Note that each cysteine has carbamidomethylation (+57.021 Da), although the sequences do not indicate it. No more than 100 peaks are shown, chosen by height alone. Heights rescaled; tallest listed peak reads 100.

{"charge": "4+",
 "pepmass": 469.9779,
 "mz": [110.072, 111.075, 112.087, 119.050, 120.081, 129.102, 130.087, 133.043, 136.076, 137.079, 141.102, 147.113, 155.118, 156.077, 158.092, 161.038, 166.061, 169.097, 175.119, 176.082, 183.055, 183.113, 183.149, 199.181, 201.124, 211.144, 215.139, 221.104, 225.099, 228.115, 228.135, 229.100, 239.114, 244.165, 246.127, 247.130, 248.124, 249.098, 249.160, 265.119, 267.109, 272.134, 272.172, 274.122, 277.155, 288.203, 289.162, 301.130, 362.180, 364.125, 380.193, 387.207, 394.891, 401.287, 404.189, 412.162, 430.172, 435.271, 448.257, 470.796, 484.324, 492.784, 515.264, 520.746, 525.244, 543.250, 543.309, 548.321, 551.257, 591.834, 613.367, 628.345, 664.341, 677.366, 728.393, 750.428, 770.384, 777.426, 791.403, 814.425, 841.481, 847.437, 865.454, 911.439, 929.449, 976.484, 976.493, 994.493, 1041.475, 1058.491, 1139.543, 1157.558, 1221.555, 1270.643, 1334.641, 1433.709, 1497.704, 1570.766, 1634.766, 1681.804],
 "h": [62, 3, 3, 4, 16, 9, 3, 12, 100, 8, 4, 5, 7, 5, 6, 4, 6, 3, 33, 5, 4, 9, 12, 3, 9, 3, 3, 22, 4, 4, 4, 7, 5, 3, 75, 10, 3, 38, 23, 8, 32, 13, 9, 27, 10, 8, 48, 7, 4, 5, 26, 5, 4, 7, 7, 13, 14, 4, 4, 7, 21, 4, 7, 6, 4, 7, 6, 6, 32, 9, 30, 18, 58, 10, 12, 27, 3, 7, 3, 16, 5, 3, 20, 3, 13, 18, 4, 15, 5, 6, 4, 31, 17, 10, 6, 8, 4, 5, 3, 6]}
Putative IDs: {"IEHYLYEDHEM(+15.99)LLR": "99%"}
PTMs: oxidation on M11
Elemental formula: C84H125N21O26S
Monoisotopic mass: 1875.8825 Da
Bond coverage: 12 of 13
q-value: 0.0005
Neutral mass: 1875.882 Da
Residues whose order the peaks leave open: I1-E2
Fragment annotation: 110.07 imm(H) | 111.08 imm(H) 13C | 112.09 imm(R-NH3) | 136.08 imm(Y) | 137.08 imm(Y) 13C | 158.09 y1-NH3 | 175.12 y1 | 215.14 a2 | 272.13 b4 2+ | 288.20 y2 | 362.18 b3-H2O | 380.19 b3 | 401.29 y3 | 412.16 int. EHY-H2O | 430.17 int. EHY | 484.32 y4-CH4SO | 515.26 a4 | 520.75 y8-H2O 2+ | 525.24 b4-H2O | 543.25 b4 | 548.32 y4 | 613.37 y5-CH4SO | 677.37 y5 | 750.43 y6-CH4SO | 814.43 y6 | 865.45 y7-CH4SO | 911.44 y7-H2O | 929.45 y7 | 994.49 y8-CH4SO | 1041.48 y8-NH3 | 1058.49 y8 | 1157.56 y9-CH4SO | 1221.56 y9 | 1270.64 y10-CH4SO | 1334.64 y10 | 1433.71 y11-CH4SO | 1497.70 y11 | 1570.77 y12-CH4SO | 1634.77 y12

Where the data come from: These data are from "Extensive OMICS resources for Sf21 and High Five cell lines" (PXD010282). The study's record names Spodoptera frugiperda and Trichoplusia ni. Sample details: strain: Sf21; material: cells; extract: tryptic peptides, high pH reversed-phase prefractionated; method: MaxQuant Andromeda peak list, HCD FTMS. Enzyme used for proteolysis: trypsin. Fragments with a clear isotope pattern were recalculated as singly charged ions.